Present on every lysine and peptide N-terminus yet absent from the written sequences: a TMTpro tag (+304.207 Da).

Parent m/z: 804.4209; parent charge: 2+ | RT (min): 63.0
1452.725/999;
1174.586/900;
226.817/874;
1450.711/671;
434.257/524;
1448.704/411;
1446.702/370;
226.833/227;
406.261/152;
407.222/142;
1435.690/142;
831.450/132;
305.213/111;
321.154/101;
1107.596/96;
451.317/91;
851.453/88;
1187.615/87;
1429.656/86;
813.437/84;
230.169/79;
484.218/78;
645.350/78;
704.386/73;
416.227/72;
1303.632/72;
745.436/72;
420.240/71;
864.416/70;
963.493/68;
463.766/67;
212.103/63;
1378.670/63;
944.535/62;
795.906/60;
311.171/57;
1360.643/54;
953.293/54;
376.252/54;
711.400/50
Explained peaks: tag ion = 305.213, int. PNV = 311.171, y2-17 = 321.154, a1 = 406.261, b1 = 434.257, y3-17 = 484.218, b3 = 645.350, parent-17^2 = 795.906, b5-18 = 813.437, b5 = 831.450, y6 = 864.416, b6 = 944.535, y7 = 963.493, b7 = 1107.596, y9 = 1174.586
Top hit: EPNVSIYYYR
Conf.: 99%
Elemental formula: C69[13C]7H111N15[15N]2O21
Neutral mass: 1606.827 Da

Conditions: Digested with trypsin. The data come from Orbitrap Fusion Lumos.